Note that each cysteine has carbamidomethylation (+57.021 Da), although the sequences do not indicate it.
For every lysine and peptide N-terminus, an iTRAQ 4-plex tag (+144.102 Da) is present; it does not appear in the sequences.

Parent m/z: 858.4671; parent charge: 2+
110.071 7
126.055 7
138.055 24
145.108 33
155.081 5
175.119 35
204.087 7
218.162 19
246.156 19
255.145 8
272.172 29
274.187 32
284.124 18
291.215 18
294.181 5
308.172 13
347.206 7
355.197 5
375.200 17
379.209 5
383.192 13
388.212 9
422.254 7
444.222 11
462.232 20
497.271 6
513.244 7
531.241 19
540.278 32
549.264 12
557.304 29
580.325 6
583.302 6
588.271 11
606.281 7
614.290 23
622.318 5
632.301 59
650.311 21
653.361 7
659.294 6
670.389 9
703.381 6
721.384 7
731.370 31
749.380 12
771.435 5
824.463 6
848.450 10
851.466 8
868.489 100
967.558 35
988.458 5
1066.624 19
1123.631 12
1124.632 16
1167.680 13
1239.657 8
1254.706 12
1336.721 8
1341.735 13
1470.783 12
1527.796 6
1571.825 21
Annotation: 175.119 (y1 +R); 274.187 (y2 +V); 557.304 (y5 +PGE); 670.389 (y6 +L); 771.435 (y7 +T); 868.489 (y8 +P); 967.558 (y9 +V); 1066.624 (y10 +V); 1167.680 (y11 +T); 1254.706 (y12 +S); 1341.735 (y13 +S); 1470.783 (y14 +E); 246.156 (b1 +T); 375.200 (b2 +E); 462.232 (b3 +S); 549.264 (b4 +S); 650.311 (b5 +T); 749.380 (b6 +V); 848.450 (b7 +V); 540.278 (y5-NH3); 653.361 (y6-NH3); 851.466 (y8-NH3); 444.222 (b3-H2O); 632.301 (b5-H2O); 731.370 (b6-H2O); 218.162 (a1); 347.206 (a2); 622.318 (a5); 721.384 (a6); 155.081 (int. PG); 284.124 (int. PGE); 383.192 (int. PGEV); 145.108 (tag ion)
Putative peptide: TESSTVVPTLPGEVR
Estimated probability: 0.99
Not ruled out: nothing close
PTMs: only the fixed ones
Chemical formula: C71[13C]3H126N19[15N]O26
Matched intensity: 68%
Cleavages seen: 12 of 14
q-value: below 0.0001
From protein: Ceruloplasmin (Cp, Q61147)
Position in protein: 836-850
Taxon: Mus musculus
Order taken from the database: P11-E13

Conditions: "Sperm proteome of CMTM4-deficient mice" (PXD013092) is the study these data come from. The sample was obtained from Mus musculus. Sample conditions: material: sperm; itraq mix: Cmtm4 knockout and wild type. Peptides were generated by digestion with trypsin. Spectra from Q Exactive.